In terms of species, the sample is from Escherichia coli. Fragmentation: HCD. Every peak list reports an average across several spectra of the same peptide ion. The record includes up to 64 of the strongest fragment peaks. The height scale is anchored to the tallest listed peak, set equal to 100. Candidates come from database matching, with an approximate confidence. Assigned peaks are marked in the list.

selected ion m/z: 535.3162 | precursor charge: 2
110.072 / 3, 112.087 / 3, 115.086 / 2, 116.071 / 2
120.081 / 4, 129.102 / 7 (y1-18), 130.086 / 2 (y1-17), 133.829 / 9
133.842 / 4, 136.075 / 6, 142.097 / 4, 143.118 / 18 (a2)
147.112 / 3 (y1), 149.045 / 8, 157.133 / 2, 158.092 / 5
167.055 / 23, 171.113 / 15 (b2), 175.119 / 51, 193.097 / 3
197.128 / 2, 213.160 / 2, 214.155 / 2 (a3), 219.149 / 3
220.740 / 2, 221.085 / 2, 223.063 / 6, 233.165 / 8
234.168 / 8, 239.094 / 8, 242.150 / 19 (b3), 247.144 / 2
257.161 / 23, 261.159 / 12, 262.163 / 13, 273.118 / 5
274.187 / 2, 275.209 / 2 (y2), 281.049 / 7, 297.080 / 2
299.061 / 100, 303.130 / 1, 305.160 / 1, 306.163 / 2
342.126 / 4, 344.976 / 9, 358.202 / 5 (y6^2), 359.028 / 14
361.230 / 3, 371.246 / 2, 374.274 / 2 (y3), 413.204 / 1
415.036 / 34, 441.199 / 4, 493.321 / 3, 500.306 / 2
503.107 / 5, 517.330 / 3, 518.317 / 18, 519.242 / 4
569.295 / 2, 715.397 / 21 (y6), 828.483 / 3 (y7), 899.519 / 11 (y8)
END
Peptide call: AVALPEDVKK (99%)
Modifications: none | Chemical formula: C48H84N12O15